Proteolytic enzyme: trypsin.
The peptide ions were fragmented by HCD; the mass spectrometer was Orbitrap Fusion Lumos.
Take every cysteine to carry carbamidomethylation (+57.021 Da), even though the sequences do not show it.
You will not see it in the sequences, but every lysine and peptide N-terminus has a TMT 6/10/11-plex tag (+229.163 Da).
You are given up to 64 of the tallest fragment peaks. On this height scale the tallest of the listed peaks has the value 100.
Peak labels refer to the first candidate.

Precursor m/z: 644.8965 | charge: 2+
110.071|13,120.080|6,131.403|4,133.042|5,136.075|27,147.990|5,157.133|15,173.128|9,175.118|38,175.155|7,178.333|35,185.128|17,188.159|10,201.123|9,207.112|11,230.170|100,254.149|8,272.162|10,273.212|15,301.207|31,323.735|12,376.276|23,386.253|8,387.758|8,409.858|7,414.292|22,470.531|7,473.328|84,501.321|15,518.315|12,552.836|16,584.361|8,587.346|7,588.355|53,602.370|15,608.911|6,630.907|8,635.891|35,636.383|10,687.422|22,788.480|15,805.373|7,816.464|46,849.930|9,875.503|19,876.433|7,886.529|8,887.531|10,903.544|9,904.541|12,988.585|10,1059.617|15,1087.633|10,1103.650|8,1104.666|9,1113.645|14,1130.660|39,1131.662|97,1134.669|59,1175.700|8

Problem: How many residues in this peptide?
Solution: It contains 8 residues.

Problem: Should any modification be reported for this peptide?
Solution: None to report.

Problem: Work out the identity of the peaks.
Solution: 376.276 is y1 +K, 473.328 is y2 +P, 602.370 is y3 +E, 875.503 is y6 +SSV, 988.585 is y7 +I, 301.207 is b1 +A, 414.292 is b2 +I, 501.321 is b3 +S, 588.355 is b4 +S, 687.422 is b5 +V, 816.464 is b6 +E, 584.361 is y3-18, 273.212 is a1, 635.891 is precursor-18(2+), 636.383 is precursor-17(2+), 230.170 is intact tag

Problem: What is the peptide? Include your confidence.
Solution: AISSVEPK, 99%

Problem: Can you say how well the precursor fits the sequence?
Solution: The theoretical value, m/z 644.8975, yields a relative error of -1.5 ppm.